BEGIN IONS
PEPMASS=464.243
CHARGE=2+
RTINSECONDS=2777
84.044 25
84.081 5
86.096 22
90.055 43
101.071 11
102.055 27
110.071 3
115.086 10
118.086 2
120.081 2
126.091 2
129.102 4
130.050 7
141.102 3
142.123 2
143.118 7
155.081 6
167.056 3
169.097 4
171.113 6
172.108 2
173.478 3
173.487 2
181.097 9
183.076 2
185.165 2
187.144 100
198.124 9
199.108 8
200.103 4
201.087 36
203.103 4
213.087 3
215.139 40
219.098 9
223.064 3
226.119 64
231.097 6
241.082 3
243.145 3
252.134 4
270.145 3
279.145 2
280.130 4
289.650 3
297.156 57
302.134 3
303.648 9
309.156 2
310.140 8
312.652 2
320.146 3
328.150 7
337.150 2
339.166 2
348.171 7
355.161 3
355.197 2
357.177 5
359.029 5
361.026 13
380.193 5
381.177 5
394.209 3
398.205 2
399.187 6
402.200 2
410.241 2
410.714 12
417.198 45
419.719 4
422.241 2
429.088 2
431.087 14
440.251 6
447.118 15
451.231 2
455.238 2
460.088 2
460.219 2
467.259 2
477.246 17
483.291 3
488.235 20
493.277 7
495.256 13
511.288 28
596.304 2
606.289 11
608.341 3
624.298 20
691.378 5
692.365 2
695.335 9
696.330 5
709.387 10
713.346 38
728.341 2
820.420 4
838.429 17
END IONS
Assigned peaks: 90.055 = y(1) +A, 219.098 = y(2) +E, 320.146 = y(3) +T, 417.198 = y(4) +P, 488.235 = y(5) +A, 713.346 = y(7) +PQ, 215.139 = b(2) +TL, 440.251 = b(4) +PQ, 511.288 = b(5) +A, 608.341 = b(6) +P, 709.387 = b(7) +T, 838.429 = b(8) +E, 201.087 = y(2)-H2O, 302.134 = y(3)-H2O, 399.187 = y(4)-H2O, 695.335 = y(7)-H2O, 422.241 = b(4)-H2O, 493.277 = b(5)-H2O, 691.378 = b(7)-H2O, 692.365 = b(7)-NH3, 820.420 = b(8)-H2O, 187.144 = a(2), 483.291 = a(5), 455.238 = precursor-H2O++, 141.102 = int AP-CO, 169.097 = int AP, 171.113 = int PT-CO, 172.108 = int QA-CO, 181.097 = int PT-H2O, 198.124 = int PQ-CO, 199.108 = int PT, 200.103 = int QA, 203.103 = int TE-CO, 213.087 = int TE-H2O, 226.119 = int PQ, 231.097 = int TE, 252.134 = int APT-H2O, 270.145 = int APT, 297.156 = int PQA, 310.140 = int PTE-H2O, 328.150 = int PTE, 394.209 = int PQAP, 398.205 = int QAPT, 410.241 = int LPQA, 495.256 = int PQAPT, 624.298 = int PQAPTE, 84.044 = E-H2O immonium, 86.096 = L/I immonium, 101.071 = Q immonium, 102.055 = E immonium
Candidate: TLPQAPTEA, 99%
PTMs: none
Theoretical neutral mass: 926.4709 Da
Intensity explained: 76%
Cleavages seen: 6 of 8
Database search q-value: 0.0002
Taxon: Homo sapiens
Observed mass: 926.471 Da
Residues the ladder does not order: T1-L2, P3-Q4

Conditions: The sample under study is from Homo sapiens. Conditions of this sample: run type: fraction series; strain: SK-N-MC expressing HLA-A*02:01; material: cells; health: Ewing sarcoma; treatment: interferon gamma; dose: 100 IU/mL; time: 24 h; extract: HLA class I peptides (bb7.2 immunoprecipitation); fraction: 1. The experiment did not involve protease digestion of the sample. MS2 spectra: HCD, acquired on Orbitrap Fusion.